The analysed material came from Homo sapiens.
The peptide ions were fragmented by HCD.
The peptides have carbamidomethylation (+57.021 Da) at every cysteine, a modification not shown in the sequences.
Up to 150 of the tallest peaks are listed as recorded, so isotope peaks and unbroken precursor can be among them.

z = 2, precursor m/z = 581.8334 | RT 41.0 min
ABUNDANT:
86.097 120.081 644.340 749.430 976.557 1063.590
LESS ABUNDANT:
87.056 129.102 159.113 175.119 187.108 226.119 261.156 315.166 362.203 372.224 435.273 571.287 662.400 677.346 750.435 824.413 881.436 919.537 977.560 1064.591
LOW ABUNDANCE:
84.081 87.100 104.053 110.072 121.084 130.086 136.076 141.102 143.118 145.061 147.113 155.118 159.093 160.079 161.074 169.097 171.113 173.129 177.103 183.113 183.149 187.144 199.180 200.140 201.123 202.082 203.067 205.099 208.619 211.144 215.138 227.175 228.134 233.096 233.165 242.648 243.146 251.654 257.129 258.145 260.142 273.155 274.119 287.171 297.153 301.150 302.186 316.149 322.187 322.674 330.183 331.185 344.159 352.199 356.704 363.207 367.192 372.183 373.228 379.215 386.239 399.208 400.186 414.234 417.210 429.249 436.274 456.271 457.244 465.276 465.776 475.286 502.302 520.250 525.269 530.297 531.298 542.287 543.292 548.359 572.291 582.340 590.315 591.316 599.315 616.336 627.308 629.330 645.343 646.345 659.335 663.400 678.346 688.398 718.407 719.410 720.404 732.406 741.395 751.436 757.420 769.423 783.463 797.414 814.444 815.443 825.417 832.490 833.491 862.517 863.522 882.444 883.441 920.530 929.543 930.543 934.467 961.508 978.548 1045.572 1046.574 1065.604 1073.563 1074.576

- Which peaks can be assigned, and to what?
  175.119 = y1, 322.187 = y2, 435.273 = y3, 548.359 = y4, 662.400 = y5, 749.430 = y6, 862.517 = y7, 919.537 = y8, 976.557 = y9, 1063.590 = y10, 187.108 = b2, 301.150 = b4, 414.234 = b5, 732.406 = y6-17, 1045.572 = y10-18, 169.097 = b2-18, 226.119 = b3-18, 159.113 = a2, 273.155 = a4, 386.239 = a5, 143.118 = int GL-28, 145.061 = int SG, 171.113 = int GL, 173.129 = int LS-28, 183.113 = int LS-18, 199.180 = int LL-28, 200.140 = int NL-28, 201.123 = int LS, 202.082 = int SN, 227.175 = int LL, 228.134 = int NL, 258.145 = int GLS, 297.153 = int LSN-18, 315.166 = int LSN, 86.097 = L/I immonium, 87.056 = N immonium, 120.081 = F immonium, 87.100 = L/I immonium 13C, 121.084 = F immonium 13C, 436.274 = y3 13C, 663.400 = y5 13C, 750.435 = y6 13C, 751.436 = y6 13C2, 863.522 = y7 13C, 977.560 = y9 13C, 1046.574 = y10-18 13C, 1064.591 = y10 13C, 1065.604 = y10 13C2

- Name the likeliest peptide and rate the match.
  - VSGGLSNLLFR | 99%